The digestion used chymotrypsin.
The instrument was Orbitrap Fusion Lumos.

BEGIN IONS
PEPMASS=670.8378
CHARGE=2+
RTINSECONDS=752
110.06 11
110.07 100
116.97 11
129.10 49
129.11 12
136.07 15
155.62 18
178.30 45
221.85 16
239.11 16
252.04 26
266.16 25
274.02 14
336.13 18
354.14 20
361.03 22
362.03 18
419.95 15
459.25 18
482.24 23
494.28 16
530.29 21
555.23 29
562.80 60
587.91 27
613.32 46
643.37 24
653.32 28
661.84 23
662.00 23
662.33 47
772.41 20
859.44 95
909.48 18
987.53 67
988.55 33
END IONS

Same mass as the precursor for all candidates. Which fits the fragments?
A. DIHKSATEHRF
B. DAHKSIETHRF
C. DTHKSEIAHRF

Which one? C, DTHKSEIAHRF. b and y ions matched in the spectrum: 3 for A, 2 for B and 11 for C.

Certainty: confident
Explained peaks: imm(H) at 110.07, TH internal at 239.11, HK internal at 266.16, b3-H2O at 336.13, b3 at 354.14, y3 at 459.25, b4 at 482.24, y8++ at 494.28, y4 at 530.29, y9++ at 562.80, y10++ at 613.32, y5 at 643.37, prec-H2O++ at 661.84, prec-NH3++ at 662.33, y6 at 772.41, y7 at 859.44, y8 at 987.53